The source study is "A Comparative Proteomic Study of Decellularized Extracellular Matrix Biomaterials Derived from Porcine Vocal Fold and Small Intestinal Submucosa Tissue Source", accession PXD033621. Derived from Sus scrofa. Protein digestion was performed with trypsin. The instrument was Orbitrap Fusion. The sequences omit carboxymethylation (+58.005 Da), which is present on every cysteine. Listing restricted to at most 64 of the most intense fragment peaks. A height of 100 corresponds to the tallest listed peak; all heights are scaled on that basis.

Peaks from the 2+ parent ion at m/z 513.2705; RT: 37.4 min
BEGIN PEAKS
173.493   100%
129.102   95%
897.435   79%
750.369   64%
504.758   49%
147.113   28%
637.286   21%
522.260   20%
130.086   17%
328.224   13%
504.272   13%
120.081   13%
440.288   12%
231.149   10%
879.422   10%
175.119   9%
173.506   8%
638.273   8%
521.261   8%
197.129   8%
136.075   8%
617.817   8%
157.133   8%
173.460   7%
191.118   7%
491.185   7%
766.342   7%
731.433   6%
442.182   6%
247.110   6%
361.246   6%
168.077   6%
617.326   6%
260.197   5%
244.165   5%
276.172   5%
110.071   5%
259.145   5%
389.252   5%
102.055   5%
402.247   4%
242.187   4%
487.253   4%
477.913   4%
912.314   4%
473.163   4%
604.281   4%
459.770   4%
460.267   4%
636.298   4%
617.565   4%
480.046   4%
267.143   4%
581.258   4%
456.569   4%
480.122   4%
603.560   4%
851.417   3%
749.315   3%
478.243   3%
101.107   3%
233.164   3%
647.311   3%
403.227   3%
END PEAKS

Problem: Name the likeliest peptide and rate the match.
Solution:
1. KFIDCTLK	0.99

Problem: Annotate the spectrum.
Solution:
y1: 147.113
y2: 260.197
y3: 361.246
y4: 522.260
y5: 637.286
y6: 750.369
y7: 897.435
b2: 276.172
b3: 389.252
b4: 504.272
b6: 766.342
b7: 879.422
y1-H2O: 129.102
y1-NH3: 130.086
y2-H2O: 242.187
b2-NH3: 259.145
b4-NH3: 487.253
b6-NH3: 749.315
a1: 101.107
prec-NH3++: 504.758
Imm-F: 120.081

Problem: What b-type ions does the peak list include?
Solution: b2, b3, b4, b6 and b7.

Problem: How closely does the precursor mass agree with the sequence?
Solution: Theoretical m/z = 513.2704, thus error = +0.1 ppm.

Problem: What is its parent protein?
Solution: BBSome complex member BBS5 (KLHL41, A0A8D0JKT1), residues 373 to 380 (other genes whose proteins hold it: 3).